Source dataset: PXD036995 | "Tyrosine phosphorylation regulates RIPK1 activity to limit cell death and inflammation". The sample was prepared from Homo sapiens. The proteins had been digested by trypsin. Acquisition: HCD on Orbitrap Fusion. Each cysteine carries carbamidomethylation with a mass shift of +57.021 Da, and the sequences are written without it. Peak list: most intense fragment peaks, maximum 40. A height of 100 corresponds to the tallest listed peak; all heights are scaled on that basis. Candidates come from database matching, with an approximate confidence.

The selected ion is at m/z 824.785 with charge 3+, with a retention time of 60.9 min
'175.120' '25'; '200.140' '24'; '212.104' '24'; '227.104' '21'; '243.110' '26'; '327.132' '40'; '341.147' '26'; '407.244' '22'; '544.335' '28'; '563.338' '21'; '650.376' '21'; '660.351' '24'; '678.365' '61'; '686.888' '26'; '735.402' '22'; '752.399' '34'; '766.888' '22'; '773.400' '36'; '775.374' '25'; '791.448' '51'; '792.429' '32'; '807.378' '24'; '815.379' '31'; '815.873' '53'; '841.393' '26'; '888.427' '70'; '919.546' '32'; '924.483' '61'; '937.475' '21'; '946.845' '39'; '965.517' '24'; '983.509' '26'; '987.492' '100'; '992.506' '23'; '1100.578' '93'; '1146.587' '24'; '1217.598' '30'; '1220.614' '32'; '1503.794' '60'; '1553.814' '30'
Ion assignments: y4 544.34, y6 773.40, y7 888.43, y8 987.49, y9 1100.58, y13 1553.81, b4 407.24, b5 563.34, b6 678.37, b7 791.45, b8 919.55, b12^2 686.89, b6-H2O 660.35, int(PE) 227.10, int(PEN) 341.15
Sequence: GVIHK(fo)DLKPENILVDNDFHIK
Probability correct: 85%
Mods: formylation on K5
Molecular formula: C112H178N30O33
Calculated monoisotopic mass: 2471.3173 Da
Backbone bonds with an ion: 10 of 20
Protein: Receptor-interacting serine/threonine-protein kinase 1 (RIPK1, Q13546)
Protein positions: 133-153
Organism: Homo sapiens
Observed mass: 2471.333 Da
Order taken from the database: G1-H4, P9-I12, N16-D17, F18-K21